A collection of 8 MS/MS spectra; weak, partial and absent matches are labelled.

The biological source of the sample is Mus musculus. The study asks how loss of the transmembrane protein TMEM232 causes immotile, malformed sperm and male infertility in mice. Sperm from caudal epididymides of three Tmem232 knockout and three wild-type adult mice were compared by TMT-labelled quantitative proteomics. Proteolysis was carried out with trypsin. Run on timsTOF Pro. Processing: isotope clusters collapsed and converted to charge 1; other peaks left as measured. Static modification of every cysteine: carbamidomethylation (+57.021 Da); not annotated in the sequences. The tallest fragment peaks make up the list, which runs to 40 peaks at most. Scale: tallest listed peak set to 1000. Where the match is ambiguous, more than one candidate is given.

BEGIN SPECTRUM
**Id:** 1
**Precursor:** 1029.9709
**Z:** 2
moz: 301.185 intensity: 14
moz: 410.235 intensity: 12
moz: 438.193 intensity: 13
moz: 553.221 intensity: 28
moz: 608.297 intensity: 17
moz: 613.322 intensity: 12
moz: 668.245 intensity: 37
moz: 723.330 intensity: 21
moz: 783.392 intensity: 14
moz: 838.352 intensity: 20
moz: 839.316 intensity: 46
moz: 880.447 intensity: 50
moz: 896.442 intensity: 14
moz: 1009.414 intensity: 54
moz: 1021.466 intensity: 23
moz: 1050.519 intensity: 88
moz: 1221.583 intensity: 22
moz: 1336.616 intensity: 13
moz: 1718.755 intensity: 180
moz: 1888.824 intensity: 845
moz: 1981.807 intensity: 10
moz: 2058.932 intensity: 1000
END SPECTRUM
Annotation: no assignments
ID: none found
Measured neutral mass: 2057.927 Da

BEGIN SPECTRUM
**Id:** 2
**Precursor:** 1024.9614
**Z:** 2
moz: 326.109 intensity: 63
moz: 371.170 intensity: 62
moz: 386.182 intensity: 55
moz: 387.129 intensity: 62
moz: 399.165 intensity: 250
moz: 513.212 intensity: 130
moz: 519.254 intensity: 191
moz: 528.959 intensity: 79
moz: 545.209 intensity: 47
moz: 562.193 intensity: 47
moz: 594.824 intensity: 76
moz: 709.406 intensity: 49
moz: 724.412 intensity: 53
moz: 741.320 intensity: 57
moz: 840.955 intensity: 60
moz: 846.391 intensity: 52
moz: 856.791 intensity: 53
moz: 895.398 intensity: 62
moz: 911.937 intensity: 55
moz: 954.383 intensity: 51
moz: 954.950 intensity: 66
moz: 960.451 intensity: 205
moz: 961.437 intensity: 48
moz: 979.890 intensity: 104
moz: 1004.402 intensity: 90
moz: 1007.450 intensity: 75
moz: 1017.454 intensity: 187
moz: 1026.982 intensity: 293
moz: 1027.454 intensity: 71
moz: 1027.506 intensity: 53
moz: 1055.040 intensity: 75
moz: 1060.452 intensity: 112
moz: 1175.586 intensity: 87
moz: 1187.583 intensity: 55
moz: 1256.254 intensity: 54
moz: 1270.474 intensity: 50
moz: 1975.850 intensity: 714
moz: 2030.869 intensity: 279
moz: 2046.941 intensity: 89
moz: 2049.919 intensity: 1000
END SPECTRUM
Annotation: no assignments
ID: not identified
Measured neutral mass: 2047.908 Da

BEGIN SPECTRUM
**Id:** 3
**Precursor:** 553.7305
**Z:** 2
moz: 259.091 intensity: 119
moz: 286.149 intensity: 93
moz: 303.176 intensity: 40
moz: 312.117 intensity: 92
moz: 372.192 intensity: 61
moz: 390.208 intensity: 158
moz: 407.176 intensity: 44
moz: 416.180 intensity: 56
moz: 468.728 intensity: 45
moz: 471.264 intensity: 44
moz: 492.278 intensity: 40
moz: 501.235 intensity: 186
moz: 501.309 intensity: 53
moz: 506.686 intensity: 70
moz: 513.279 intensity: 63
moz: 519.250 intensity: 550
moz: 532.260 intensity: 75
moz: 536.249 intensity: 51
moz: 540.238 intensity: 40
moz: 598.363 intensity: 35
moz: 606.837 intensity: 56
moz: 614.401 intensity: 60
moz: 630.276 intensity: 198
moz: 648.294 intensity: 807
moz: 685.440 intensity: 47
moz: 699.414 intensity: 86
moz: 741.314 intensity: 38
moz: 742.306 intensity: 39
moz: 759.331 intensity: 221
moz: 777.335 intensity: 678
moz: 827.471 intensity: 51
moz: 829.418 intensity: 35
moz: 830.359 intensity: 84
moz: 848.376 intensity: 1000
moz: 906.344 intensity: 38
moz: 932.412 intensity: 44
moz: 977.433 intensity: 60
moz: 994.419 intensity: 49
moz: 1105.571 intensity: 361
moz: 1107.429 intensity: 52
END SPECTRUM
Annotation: no assignments
ID: not identified
Measured neutral mass: 1105.446 Da

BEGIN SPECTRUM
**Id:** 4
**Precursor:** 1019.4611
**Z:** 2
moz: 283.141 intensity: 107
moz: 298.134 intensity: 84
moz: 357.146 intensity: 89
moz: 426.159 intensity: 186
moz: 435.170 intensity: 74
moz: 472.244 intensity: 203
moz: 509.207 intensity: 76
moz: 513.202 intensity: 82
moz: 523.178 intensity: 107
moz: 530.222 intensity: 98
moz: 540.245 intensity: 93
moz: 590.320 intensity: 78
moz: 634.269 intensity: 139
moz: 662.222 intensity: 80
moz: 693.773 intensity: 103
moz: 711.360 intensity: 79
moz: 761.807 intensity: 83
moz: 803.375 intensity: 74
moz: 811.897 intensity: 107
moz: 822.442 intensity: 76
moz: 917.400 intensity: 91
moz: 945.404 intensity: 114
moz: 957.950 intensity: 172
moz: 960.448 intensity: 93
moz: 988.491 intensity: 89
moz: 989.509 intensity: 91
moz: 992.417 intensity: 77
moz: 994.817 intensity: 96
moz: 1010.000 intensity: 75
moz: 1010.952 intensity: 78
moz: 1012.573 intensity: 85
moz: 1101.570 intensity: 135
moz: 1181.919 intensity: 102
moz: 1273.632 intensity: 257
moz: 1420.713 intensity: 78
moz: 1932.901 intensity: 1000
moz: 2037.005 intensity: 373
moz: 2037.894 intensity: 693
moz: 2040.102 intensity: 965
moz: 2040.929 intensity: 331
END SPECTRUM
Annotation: no assignments
ID: no reliable match
Measured neutral mass: 2036.908 Da

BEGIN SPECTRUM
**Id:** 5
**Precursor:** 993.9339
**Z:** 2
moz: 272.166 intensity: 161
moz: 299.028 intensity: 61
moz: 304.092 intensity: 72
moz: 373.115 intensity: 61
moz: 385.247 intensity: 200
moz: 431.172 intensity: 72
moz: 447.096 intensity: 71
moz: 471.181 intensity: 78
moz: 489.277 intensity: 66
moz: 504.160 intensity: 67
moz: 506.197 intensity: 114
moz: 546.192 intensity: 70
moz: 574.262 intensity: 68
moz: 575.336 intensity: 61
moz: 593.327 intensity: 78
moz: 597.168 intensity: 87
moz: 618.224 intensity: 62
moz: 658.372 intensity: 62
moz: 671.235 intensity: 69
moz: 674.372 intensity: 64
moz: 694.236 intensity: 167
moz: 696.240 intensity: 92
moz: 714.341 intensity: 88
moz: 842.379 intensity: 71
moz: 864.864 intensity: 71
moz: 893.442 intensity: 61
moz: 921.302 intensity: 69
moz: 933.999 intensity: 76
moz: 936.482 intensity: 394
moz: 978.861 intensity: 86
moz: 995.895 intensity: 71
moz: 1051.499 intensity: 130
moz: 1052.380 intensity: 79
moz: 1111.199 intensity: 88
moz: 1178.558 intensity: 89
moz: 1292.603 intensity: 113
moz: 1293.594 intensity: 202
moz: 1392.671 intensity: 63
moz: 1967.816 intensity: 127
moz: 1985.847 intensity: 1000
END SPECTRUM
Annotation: no assignments
ID: no confident match
Measured neutral mass: 1985.853 Da

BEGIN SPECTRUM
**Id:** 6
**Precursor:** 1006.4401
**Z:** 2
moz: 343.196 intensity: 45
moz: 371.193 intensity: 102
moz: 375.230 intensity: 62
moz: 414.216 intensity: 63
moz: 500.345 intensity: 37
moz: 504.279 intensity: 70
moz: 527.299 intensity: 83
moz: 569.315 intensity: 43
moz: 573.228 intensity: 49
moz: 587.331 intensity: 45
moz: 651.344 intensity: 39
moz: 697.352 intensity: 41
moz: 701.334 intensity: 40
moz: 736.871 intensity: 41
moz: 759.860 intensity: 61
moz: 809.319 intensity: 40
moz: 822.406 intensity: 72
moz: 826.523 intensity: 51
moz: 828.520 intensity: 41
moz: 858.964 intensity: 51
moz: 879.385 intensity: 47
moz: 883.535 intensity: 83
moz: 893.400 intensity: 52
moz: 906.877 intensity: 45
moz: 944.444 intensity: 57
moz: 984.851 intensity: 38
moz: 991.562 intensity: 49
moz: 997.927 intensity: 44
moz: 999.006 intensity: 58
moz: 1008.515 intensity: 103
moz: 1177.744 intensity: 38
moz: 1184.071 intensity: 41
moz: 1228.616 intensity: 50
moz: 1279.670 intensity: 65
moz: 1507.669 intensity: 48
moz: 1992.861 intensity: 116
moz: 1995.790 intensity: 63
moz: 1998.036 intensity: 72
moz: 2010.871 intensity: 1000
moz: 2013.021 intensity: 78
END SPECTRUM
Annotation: no assignments
ID: not identified
Measured neutral mass: 2010.866 Da

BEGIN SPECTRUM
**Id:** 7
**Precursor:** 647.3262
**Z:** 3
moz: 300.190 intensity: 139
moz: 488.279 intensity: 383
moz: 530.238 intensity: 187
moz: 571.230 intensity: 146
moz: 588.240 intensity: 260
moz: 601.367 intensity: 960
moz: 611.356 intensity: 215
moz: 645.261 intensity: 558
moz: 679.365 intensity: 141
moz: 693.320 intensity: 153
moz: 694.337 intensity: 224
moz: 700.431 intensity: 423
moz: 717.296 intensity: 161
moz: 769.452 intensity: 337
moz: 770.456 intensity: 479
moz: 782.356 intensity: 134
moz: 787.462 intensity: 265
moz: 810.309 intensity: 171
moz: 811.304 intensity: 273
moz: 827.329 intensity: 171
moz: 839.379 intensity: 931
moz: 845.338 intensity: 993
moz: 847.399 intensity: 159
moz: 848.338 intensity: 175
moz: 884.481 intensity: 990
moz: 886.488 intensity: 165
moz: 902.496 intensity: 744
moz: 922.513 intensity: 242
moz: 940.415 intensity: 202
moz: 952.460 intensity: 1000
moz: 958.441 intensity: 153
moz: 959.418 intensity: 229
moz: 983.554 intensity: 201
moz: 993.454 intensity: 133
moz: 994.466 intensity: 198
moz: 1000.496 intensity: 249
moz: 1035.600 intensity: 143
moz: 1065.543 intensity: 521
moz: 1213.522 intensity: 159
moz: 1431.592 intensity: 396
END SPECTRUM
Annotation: no assignments
ID: no reliable match
Measured neutral mass: 1938.957 Da

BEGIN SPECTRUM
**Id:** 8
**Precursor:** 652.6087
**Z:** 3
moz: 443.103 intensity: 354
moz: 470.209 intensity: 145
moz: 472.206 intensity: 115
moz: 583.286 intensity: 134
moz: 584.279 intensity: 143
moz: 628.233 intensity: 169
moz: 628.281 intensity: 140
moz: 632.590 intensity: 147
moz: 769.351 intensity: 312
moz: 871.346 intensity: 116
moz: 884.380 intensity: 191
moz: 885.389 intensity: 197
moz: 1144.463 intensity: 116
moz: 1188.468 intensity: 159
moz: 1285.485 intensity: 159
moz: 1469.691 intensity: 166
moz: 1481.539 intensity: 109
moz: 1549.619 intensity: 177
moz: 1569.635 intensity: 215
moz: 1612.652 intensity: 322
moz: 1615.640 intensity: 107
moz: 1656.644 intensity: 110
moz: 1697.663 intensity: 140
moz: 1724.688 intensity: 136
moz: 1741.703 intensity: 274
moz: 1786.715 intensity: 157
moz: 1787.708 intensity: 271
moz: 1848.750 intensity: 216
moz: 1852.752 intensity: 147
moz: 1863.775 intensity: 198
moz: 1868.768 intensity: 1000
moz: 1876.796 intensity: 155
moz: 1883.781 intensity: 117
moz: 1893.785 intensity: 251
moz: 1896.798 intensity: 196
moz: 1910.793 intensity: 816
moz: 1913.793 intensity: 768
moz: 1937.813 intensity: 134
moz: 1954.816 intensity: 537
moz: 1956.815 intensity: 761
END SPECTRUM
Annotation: no assignments
ID: unknown
Measured neutral mass: 1954.804 Da